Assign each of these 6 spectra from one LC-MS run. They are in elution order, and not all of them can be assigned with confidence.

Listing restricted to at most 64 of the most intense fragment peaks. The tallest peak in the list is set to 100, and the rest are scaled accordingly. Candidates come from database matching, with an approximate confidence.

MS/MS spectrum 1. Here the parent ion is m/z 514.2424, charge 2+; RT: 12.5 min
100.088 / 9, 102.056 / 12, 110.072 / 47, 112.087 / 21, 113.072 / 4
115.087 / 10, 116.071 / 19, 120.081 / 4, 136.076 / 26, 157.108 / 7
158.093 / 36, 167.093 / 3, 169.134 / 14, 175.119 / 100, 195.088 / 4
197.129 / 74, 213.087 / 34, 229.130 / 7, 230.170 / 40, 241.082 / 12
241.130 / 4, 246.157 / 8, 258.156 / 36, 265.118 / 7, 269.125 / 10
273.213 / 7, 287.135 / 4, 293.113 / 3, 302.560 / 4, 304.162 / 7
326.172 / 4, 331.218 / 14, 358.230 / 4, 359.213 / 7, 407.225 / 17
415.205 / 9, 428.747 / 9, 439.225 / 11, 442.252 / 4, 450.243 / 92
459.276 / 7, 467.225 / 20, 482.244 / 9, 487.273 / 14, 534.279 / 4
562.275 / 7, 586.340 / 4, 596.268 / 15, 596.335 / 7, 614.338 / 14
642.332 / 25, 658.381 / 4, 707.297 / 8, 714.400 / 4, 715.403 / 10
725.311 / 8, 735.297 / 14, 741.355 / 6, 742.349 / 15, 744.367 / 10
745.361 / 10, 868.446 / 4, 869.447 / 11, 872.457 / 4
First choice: no confident match

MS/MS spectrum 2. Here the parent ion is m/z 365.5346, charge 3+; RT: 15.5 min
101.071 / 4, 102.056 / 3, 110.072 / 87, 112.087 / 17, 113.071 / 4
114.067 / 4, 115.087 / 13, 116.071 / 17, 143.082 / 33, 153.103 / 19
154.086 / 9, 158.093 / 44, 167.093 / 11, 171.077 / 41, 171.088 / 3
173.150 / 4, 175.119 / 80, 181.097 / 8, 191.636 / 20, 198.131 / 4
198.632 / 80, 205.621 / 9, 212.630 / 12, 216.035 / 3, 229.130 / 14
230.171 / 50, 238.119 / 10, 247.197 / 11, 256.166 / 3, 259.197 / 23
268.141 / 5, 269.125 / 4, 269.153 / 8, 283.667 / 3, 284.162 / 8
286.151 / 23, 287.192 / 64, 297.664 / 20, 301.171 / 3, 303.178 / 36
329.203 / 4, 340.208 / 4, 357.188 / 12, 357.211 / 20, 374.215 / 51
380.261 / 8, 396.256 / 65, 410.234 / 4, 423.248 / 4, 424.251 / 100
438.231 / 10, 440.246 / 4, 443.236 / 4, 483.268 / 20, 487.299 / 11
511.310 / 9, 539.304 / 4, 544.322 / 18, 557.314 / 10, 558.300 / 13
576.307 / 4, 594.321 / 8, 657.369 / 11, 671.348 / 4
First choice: no confident match

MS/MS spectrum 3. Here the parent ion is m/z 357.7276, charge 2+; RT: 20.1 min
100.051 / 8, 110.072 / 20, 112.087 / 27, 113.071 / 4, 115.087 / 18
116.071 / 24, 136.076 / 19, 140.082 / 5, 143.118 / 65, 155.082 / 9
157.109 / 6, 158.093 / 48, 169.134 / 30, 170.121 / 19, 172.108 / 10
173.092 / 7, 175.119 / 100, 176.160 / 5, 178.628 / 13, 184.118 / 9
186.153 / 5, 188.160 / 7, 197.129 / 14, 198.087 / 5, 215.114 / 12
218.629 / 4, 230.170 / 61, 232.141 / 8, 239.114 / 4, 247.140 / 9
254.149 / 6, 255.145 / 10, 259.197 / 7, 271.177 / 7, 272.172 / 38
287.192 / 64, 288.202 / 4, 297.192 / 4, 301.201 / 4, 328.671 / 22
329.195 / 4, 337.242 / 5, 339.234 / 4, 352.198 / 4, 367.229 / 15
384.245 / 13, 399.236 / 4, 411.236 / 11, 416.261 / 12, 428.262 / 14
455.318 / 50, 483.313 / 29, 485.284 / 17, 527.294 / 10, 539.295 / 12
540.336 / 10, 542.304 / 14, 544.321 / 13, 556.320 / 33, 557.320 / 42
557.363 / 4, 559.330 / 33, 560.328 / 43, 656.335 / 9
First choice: none found

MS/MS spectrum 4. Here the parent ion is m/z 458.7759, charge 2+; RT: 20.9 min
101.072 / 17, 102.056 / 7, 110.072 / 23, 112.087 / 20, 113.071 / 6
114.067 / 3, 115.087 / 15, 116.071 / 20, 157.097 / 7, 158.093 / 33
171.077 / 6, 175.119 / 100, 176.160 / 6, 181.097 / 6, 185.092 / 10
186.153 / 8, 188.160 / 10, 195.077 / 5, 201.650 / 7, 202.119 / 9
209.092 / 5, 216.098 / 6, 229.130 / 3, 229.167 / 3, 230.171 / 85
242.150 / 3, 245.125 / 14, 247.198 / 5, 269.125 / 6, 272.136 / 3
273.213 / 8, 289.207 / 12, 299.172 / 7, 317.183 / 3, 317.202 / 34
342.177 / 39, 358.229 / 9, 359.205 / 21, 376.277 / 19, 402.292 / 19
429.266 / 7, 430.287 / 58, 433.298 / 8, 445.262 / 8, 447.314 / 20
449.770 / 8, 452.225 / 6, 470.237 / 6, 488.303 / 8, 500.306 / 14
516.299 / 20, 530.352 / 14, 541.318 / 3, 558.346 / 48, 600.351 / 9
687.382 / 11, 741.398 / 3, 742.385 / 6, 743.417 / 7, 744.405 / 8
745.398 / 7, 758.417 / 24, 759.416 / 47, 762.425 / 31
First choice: unassigned

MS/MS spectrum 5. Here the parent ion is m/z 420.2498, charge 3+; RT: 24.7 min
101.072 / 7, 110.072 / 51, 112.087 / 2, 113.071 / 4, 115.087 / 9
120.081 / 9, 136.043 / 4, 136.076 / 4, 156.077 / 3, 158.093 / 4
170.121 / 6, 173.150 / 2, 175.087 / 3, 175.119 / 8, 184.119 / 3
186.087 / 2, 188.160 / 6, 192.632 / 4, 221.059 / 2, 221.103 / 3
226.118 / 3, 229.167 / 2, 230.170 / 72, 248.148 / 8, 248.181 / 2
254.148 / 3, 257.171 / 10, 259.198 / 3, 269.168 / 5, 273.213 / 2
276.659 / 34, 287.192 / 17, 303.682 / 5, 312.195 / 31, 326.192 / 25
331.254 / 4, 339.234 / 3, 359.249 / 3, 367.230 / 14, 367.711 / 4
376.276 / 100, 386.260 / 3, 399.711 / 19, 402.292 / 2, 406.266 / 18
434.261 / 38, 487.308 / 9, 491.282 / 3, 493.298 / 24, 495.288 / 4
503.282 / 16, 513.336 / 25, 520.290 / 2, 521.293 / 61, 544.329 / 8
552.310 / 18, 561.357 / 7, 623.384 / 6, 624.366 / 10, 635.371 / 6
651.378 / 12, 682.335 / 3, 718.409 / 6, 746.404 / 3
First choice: (+229.16)-GFSPQHK(+229.16)
Estimated confidence: 0.60
Assignments: {"immonium Q": 101.07, "immonium H": 110.07, "immonium F": 120.08, "int(PQ)": 226.12, "cleaved tag": 230.17, "y(2)^2+": 257.17, "a(1)": 259.20, "b(1)": 287.19, "y(1)-NH3": 359.25, "y(1)": 376.28, "a(2)": 406.27, "b(2)": 434.26, "a(3)": 493.30, "b(3)-H2O": 503.28, "y(2)": 513.34, "b(3)": 521.29, "y(3)-H2O": 623.38, "y(3)-NH3": 624.37, "a(5)": 718.41, "b(5)": 746.40}

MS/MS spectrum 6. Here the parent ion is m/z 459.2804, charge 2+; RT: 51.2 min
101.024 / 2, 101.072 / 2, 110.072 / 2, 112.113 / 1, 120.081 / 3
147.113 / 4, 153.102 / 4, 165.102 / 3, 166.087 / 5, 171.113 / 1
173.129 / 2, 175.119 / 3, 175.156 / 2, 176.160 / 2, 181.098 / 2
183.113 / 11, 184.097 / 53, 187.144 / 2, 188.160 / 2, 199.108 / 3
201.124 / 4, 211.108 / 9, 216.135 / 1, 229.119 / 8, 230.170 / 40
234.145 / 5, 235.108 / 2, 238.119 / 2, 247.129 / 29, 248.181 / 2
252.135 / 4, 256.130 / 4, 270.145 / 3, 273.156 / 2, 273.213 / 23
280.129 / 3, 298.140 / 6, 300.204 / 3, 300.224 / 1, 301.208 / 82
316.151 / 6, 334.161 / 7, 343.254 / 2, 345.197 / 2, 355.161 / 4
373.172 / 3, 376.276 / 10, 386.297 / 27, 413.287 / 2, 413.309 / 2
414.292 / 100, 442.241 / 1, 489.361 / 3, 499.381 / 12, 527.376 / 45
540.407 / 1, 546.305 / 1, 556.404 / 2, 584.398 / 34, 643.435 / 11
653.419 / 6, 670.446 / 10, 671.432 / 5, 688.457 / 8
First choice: unidentified

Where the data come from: Sampled organism(s): Mus musculus. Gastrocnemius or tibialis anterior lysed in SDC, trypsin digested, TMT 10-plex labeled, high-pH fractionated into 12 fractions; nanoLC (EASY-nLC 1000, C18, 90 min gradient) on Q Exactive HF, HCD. Sample details: material: skeletal muscle. The digesting enzyme was trypsin. The spectra were recorded on Q Exactive HF.